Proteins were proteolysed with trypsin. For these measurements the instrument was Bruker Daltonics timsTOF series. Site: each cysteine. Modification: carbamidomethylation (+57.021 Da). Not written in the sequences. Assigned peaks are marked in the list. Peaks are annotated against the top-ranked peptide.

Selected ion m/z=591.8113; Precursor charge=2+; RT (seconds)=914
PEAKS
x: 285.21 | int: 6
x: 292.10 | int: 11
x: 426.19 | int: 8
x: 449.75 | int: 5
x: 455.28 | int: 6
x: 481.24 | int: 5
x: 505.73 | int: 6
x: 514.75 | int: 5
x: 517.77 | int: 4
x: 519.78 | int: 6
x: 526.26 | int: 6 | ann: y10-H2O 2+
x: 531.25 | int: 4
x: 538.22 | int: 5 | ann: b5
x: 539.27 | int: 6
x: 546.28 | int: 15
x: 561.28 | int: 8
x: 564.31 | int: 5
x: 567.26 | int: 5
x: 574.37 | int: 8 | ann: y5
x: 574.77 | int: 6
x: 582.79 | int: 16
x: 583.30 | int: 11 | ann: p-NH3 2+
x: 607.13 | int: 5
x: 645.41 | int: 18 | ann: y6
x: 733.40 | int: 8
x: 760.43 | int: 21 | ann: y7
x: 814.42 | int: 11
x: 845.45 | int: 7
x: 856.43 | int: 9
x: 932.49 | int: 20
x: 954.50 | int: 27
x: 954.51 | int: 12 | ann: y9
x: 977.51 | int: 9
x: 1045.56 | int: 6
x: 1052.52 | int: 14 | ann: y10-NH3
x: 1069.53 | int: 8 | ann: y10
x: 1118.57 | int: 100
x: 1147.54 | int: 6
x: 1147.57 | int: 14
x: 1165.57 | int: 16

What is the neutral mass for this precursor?
1181.608 Da [(m/z − 1.00728) × 2].

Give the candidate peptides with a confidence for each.
  IDGHDAASIKR | 0.99

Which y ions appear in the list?
y5, y6, y7, y9 and y10.

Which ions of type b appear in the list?
b5.

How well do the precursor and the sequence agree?
Error in ppm: -6.1 (calculated m/z 591.8149).

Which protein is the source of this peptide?
Transketolase 1 (tktA, P27302, Escherichia coli), residues 216 to 226.